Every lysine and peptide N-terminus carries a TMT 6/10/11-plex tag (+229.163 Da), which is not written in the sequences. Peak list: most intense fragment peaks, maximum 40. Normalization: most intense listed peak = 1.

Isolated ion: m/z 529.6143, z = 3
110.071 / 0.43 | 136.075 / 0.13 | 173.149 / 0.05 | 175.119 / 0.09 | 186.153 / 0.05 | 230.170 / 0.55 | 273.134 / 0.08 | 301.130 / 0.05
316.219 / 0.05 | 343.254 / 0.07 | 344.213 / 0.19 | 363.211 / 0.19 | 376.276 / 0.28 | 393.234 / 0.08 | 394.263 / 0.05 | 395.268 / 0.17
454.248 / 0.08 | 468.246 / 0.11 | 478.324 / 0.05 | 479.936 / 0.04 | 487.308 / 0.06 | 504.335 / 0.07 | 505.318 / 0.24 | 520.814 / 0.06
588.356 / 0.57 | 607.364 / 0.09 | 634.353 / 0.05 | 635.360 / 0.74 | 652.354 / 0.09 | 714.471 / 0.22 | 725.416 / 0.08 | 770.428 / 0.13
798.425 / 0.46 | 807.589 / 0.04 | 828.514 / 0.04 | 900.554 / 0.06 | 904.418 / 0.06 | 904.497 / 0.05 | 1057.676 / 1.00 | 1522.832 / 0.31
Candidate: YIEYHM[Oxidation]EK
Confidence: confident, 99%
Calculated mass: 1585.8216 Da
Precursor error: -0.3 ppm
Bonds covered: 6 of 7
Precursor neutral mass: 1585.821 Da
Identified fragments: {"y1": 376.276, "y2": 505.318, "y3": 652.354, "b1": 393.234, "b3": 635.360, "b4": 798.425, "b5^2": 468.246, "y2-H2O": 487.308, "y3-CH4SO": 588.356, "y4-CH4SO": 725.416, "a2": 478.324, "a3": 607.364, "a4": 770.428, "H immonium": 110.071, "Y immonium": 136.075, "cleaved tag": 230.170}

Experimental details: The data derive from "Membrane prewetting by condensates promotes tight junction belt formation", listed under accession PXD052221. The sample derives from Canis lupus familiaris. Experimental condition: strain: MDCK-II. Protein cleavage by trypsin. Spectrometer: Orbitrap Fusion Lumos.